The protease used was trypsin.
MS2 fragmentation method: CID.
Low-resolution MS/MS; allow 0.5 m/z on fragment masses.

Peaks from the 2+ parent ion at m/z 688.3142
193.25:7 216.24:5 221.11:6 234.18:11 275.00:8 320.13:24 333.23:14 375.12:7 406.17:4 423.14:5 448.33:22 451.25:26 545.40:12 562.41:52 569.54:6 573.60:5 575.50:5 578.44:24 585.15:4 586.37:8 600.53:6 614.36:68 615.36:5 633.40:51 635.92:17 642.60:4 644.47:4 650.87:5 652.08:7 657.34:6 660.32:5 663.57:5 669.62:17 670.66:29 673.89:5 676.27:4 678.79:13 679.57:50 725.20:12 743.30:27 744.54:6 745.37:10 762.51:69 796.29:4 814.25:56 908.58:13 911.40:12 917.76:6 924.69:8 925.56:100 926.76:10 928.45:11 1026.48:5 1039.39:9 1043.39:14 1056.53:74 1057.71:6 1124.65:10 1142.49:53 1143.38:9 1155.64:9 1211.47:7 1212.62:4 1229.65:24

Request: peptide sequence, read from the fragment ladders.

The precursor ion at m/z 688.3142 carries charge 2+, so its neutral mass is 1374.614 Da.

y series, read from the C-terminus, starting from water plus a proton (19.018):
y2 234.18: +215.16 = a gap that may be K/Q + S, or N + T (this step gives no order)
y3 333.23: +99.05 = V
y4 448.33: +115.10 = D
y5 562.41: +114.08 = N
y6 633.40: +70.99 = A
y7 762.51: +129.11 = E
y8 925.56: +163.05 = Y
y9 1056.53: +130.97 = M
y10 1155.64: +99.11 = V
Subtracting the last y ion from MH+: 219.98 = a gap that may be G + Y (this step gives no order)

b ions in order from the N-terminus, measured from a proton (1.007):
b2 221.11: +220.10 = a gap that may be G + Y (this step gives no order)
b3 320.13: +99.02 = V
b4 451.25: +131.12 = M
b5 614.36: +163.11 = Y
b6 743.30: +128.94 = E
b7 814.25: +70.95 = A
b8 928.45: +114.20 = N
b9 1043.39: +114.94 = D
b10 1142.49: +99.10 = V
b11 1229.65: +87.16 = S
Going from the last b ion to the whole peptide (MH+ minus water): 127.96 = K/Q

What the steps support is (220.10 Da)VMYEANDVS(K/Q); they leave the rest open.

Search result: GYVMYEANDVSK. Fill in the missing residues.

GY weighs 220.085, for the gap of 220.10.
The whole peptide comes to 1374.613 Da, against 1374.614 measured.

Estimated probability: 99%
Peak annotations: 234.18 y2, 333.23 y3, 448.33 y4, 562.41 y5, 633.40 y6, 762.51 y7, 925.56 y8, 1056.53 y9, 1155.64 y10, 578.44 y10++, 221.11 b2, 320.13 b3, 451.25 b4, 614.36 b5, 743.30 b6, 814.25 b7, 928.45 b8, 1043.39 b9, 1142.49 b10, 1229.65 b11, 216.24 y2-H2O, 545.40 y5-NH3, 745.37 y7-NH3, 796.29 b7-H2O, 911.40 b8-NH3, 1026.48 b9-NH3, 1124.65 b10-H2O, 1211.47 b11-H2O, 193.25 a2, 423.14 a4, 586.37 a5, 679.57 precursor-H2O++, 1057.71 y9 isotope, 1143.38 b10 isotope